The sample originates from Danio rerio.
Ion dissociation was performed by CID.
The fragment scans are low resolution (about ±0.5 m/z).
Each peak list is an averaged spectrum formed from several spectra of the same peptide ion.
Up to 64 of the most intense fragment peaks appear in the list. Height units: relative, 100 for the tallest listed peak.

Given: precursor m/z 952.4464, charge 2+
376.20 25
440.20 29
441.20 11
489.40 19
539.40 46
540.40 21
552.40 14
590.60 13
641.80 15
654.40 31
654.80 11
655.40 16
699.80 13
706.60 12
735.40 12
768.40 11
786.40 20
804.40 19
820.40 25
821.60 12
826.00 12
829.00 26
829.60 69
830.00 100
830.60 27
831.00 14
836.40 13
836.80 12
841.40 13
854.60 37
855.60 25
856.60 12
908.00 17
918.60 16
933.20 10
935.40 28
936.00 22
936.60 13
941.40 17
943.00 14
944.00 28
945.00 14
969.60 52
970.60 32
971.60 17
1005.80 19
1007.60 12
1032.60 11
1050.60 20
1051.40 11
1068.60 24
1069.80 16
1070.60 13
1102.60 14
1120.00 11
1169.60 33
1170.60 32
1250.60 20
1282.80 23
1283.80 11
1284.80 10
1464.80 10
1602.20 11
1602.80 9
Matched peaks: 829.60 y15++, 969.60 y9, 539.40 y5, 854.60 y8, 1169.60 y11, 970.60 y9 isotope, 654.40 y6, 440.20 y4, 935.40 b8, 855.60 y8 isotope, 1068.60 y10, 1282.80 y12, 540.40 y5 isotope, 1250.60 b11, 1050.60 b9, 836.40 b7, 735.40 b6, 1032.60 b9-H2O, 1283.80 y12 isotope, 1051.40 b9 isotope, 441.20 y4 isotope, 1464.80 b13
Candidate peptides: {"MDPYDLTVDSLDVHAGR": "99%"}
Molecular formula: C81H126N22O29S | Calculated monoisotopic mass: 1902.8782 Da | Explained intensity: 43% | Residues whose order the peaks leave open: M1-D2, P3-D5, S10-L11, H14-R17